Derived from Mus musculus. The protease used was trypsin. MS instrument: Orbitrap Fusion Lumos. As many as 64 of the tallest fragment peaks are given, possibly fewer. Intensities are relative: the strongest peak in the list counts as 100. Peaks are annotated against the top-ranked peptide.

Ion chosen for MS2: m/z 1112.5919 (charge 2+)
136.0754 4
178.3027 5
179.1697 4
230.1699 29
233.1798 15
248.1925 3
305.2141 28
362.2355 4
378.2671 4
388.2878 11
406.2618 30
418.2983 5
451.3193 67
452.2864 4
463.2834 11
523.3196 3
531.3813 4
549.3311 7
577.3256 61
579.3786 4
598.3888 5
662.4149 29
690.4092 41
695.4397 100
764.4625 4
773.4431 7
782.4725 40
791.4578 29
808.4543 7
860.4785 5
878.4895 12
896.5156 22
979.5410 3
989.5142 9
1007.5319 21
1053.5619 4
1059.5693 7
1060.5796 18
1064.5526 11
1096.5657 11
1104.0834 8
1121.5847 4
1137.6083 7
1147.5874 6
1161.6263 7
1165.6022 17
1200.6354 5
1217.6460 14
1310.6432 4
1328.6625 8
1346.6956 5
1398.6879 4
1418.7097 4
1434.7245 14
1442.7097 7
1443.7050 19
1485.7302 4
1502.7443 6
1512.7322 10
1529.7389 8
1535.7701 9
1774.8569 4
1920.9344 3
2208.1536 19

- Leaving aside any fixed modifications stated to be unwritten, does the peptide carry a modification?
  Yes. The peptide carries the following: a TMTpro tag on the N-terminus and a TMTpro tag on K15.

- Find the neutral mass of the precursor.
  2223.169 Da, obtained as 2 × (m/z − 1.00728).

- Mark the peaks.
  y1 451.3193; y2 598.3888; y3 695.4397; y4 782.4725; y5 896.5156; y6 1059.5693; y8 1217.6460; y9 1346.6956; b1 406.2618; b2 463.2834; b3 577.3256; b4 690.4092; b5 791.4578; b6 878.4895; b7 1007.5319; b8 1064.5526; b9 1165.6022; b10 1328.6625; b11 1442.7097; b12 1529.7389; y4-H2O 764.4625; b5-H2O 773.4431; b6-H2O 860.4785; b7-H2O 989.5142; b9-H2O 1147.5874; b10-H2O 1310.6432; a1 378.2671; a3 549.3311; a4 662.4149; a7 979.5410; a9 1137.6083; precursor-NH3^2 1104.0834; imm Y 136.0754; whole tag 305.2141

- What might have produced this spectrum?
  (tmtpro)-TGNITSEGTYNSPFK(tmtpro) 0.99

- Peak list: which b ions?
  b1, b2, b3, b4, b5, b6, b7, b8, b9, b10, b11 and b12.